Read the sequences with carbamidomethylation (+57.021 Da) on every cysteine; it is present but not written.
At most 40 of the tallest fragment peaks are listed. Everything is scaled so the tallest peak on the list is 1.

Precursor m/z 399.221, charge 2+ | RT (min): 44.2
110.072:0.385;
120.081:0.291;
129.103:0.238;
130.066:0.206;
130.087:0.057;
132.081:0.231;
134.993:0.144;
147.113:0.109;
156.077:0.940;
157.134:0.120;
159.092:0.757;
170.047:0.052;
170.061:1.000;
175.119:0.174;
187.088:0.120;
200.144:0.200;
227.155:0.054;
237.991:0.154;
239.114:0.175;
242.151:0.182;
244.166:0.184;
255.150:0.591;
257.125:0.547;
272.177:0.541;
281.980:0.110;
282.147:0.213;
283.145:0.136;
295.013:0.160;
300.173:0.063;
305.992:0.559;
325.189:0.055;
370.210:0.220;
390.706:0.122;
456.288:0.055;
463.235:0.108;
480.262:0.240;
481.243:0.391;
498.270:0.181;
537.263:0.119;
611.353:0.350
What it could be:
1. WLQLTH (confidence 99%)
Elemental formula: C38H56N10O9; Explained intensity: 48%
Interpreted peaks: 110.07: imm(H), 156.08: y1, 159.09: imm(W), 239.11: y2-H2O, 242.15: int LQ, 257.13: y2, 272.18: a2, 300.17: b2, 370.21: y3, 390.71: precursor-NH3^2, 480.26: y4-H2O, 481.24: y4-NH3, 498.27: y4, 611.35: y5

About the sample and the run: Derived from Homo sapiens. Precursor fragmentation: HCD.